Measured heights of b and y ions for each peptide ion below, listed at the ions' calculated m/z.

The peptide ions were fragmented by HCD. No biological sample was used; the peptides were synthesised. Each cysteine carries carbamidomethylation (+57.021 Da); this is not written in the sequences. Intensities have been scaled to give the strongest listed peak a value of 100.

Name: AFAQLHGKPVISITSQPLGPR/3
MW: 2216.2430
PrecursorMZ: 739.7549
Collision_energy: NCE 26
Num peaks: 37
219.11 16 b2
270.17 6 y5^2
290.15 8 b3
329.19 10 y3
418.21 10 b4
428.24 4 y8^2
475.76 2 b9^2
484.78 4 y9^2
525.30 14 b10^2
531.29 8 b5
539.33 70 y5
581.84 30 b11^2
625.36 28 b12^2
667.39 28 y6
681.90 30 b13^2
682.90 14 y13^2
725.37 6 b7
732.42 16 b14^2
746.95 4 y14^2
754.42 64 y7
775.46 12 y15^2
775.94 18 b15^2
839.97 16 b16^2
843.99 22 y16^2
853.47 10 b8
855.47 100 y8
900.53 10 y17^2
964.56 4 y18^2
968.55 22 y9
1000.08 6 y19^2
1049.59 8 b10
1055.58 50 y10
1162.67 8 b11
1168.67 12 y11
1249.71 4 b12
1362.79 2 b13
1364.79 6 y13

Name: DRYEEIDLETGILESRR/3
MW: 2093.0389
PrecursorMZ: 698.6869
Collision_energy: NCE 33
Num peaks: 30
175.12 29 y1
209.63 25 y3^2
272.14 7 b2
274.15 1 y4^2
330.69 7 y5^2
387.24 4 y6^2
415.75 7 y7^2
418.25 5 y3
461.20 5 b7^2
466.27 49 y8^2
517.74 3 b8^2
530.79 5 y9^2
547.29 8 y4
564.24 8 b4
582.26 3 b9^2
587.33 100 y10^2
632.79 1 b10^2
644.85 10 y11^2
701.39 19 y12^2
765.91 18 y13^2
773.46 1 y6
806.37 11 b6
830.43 15 y14^2
911.96 23 y15^2
921.39 53 b7
931.53 5 y8
960.47 10 b16^2
1034.48 11 b8
1163.52 10 b9
1321.59 4 b11

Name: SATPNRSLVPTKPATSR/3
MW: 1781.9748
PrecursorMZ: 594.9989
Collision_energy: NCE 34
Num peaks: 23
159.08 11 b2
175.12 7 y1
260.12 5 b3
266.15 12 y5^2
330.20 7 y6^2
363.20 3 y3
414.22 2 b8^2
429.25 22 y8^2
434.24 5 y4
531.29 100 y5
659.38 9 y6
714.35 6 b7
760.43 15 y7
761.42 5 b15^2
762.44 26 y14^2
812.96 9 y15^2
827.44 28 b8
848.48 2 y16^2
857.48 48 y8
926.51 46 b9
956.55 2 y9
1124.61 5 b11
1252.70 3 b12

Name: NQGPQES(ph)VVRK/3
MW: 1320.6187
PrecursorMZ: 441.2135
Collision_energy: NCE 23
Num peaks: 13
147.11 2 y1
243.11 28 b2
251.18 2 y4^2
300.13 2 b3
303.21 1 y2
334.68 2 y5^2
399.20 3 y6^2
402.28 2 y3
501.35 1 y4
511.76 27 y8^2
540.27 100 y9^2
604.30 2 y10^2
668.35 1 y5

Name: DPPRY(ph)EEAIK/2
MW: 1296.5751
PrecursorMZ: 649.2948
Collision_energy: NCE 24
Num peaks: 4
147.11 1 y1
543.26 2 y8^2
591.78 100 y9^2
1151.48 1 b9

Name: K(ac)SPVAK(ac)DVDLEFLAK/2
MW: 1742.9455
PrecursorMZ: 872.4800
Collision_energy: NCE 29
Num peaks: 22
147.11 9 y1
218.15 11 y2
258.14 25 b2
331.23 8 y3
355.20 4 b3
454.27 10 b4
478.30 9 y4
525.30 3 b5
607.34 3 y5
610.33 2 y10^2
645.85 3 y11^2
695.41 8 b6
720.43 4 y6
743.91 100 y13^2
787.43 8 y14^2
835.46 11 y7
934.52 8 y8
1049.55 24 y9
1219.66 19 y10
1266.66 2 b11
1290.69 43 y11
1486.82 26 y13